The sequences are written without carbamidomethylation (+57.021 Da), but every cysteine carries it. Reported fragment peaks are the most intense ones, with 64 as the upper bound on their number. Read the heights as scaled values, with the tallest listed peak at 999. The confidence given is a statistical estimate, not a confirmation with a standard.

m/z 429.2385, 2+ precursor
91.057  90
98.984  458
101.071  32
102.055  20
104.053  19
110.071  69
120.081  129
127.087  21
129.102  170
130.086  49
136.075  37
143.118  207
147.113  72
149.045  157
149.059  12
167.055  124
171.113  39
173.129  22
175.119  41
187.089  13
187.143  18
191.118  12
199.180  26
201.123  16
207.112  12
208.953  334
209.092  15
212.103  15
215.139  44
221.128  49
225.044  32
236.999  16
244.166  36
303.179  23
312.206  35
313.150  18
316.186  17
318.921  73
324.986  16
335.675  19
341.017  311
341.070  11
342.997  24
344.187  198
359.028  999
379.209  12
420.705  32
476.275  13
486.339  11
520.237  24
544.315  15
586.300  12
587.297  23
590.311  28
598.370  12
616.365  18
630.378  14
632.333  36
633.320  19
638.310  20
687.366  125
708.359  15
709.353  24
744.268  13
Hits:
* GIPNTVEK (high, 95%)
PTMs: none; Error: -3.5 ppm; Explained intensity: 20%; Backbone bonds with an ion: 4 of 7; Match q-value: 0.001; Observed mass: 856.462 Da; Order taken from the database: G1-I2, T5-E7
Assigned peaks:
| m/z | ion |
|---|---|
| 102.055 | immonium E |
| 129.102 | y1-H2O |
| 130.086 | y1-NH3 |
| 143.118 | a2 |
| 147.113 | y1 |
| 171.113 | b2 |
| 335.675 | y6-NH3(2+) |
| 344.187 | y6(2+) |
| 476.275 | y4 |
| 590.311 | y5 |
| 687.366 | y6 |

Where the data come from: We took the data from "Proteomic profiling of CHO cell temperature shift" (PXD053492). The sample was obtained from Cricetulus griseus. Sample details: strain: CHO-K1 (monoclonal antibody producing); material: cells; medium: SFM-II; treatment: 37 °C (no shift). Proteolysis: trypsin. MS2 spectra: HCD, acquired on Orbitrap Eclipse.